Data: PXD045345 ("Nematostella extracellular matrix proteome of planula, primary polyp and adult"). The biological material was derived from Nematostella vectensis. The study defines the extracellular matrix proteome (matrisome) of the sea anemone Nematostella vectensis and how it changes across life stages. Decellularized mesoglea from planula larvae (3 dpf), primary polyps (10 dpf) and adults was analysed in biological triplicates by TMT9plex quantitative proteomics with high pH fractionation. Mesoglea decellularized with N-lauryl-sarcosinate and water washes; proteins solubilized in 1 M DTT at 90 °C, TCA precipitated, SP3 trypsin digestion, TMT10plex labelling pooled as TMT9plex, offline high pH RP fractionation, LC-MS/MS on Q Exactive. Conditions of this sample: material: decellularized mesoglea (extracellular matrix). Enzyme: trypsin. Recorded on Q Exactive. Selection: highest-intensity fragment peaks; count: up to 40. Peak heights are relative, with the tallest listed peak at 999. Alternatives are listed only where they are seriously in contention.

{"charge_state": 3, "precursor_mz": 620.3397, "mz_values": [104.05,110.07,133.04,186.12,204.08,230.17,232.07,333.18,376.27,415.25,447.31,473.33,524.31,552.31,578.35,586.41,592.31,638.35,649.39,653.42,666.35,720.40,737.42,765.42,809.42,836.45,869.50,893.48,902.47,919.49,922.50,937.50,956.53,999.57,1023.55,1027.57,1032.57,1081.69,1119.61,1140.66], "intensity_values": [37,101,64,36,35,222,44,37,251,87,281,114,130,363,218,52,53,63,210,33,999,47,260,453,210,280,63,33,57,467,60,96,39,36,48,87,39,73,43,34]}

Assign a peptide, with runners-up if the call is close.
(tmt)-NAHNVATLC(cam)AMAK(tmt)
Confidence: 99%

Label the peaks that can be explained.
b4 = 666.35, b7-H2O = 919.49, b5 = 765.42, b3 = 552.31, y2 = 447.31, b6 = 836.45, a5 = 737.42, y1 = 376.27, tag ion = 230.17, y3 = 578.35, y4 = 649.39, y5 = 809.42, a3 = 524.31, immonium H = 110.07, b7 = 937.50, b2 = 415.25, immonium C(cam) = 133.04, a4 = 638.35, y6 = 922.50, y7 = 1023.55, int C(cam)A = 232.07, b8-H2O = 1032.57, immonium M = 104.05, int C(cam)A-CO = 204.08

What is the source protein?
Acyl-CoA dehydrogenase/oxidase C-terminal domain-containing protein (NEMVEDRAFT_v1g97167, A7RXV6), residues 28 to 40.

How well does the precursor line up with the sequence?
The calculated m/z equals 620.3392; accordingly, the error equals +0.7 ppm.